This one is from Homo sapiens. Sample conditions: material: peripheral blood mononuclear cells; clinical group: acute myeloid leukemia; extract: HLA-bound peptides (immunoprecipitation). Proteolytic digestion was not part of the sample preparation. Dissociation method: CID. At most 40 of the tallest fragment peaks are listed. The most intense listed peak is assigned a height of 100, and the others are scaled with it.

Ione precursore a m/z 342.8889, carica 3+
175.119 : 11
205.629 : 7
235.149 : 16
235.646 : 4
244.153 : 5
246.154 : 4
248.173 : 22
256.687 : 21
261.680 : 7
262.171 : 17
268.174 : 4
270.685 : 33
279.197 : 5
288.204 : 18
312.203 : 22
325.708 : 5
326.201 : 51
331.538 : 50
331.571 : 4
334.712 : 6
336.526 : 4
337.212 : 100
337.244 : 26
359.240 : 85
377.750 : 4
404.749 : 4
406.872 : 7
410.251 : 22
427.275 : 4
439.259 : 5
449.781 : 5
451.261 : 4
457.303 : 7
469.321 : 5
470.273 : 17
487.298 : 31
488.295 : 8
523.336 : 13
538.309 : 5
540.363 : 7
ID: KRAALQALR [0.99]
Molecular formula: C44H83N17O11 | Calculated mass: 1025.6458 Da | Source protein: Charged multivesicular body protein 4a (CHMP4A, Q9BY43) | Position in protein: 59-67 | Measured neutral mass: 1025.645 Da
Fragment annotation:
175.119 : 11 y1
205.629 : 7 b4-NH3++
235.149 : 16 unknown
235.646 : 4 unknown
244.153 : 5 y4++
246.154 : 4 unknown
248.173 : 22 unknown
256.687 : 21 unknown
261.680 : 7 b5-H2O++
262.171 : 17 b5-NH3++
268.174 : 4 b2-NH3
270.685 : 33 b5++
279.197 : 5 unknown
288.204 : 18 y2
312.203 : 22 unknown
325.708 : 5 b6-H2O++
326.201 : 51 b6-NH3++
331.538 : 50 unknown
331.571 : 4 unknown
334.712 : 6 b6++
336.526 : 4 unknown
337.212 : 100 prec-NH3+++
337.244 : 26 unknown
359.240 : 85 y3
377.750 : 4 unknown
404.749 : 4 unknown
406.872 : 7 unknown
410.251 : 22 b4-NH3
427.275 : 4 b4
439.259 : 5 unknown
449.781 : 5 y8++
451.261 : 4 unknown
457.303 : 7 unknown
469.321 : 5 unknown
470.273 : 17 y4-NH3
487.298 : 31 y4
488.295 : 8 unknown
523.336 : 13 b5-NH3
538.309 : 5 unknown
540.363 : 7 b5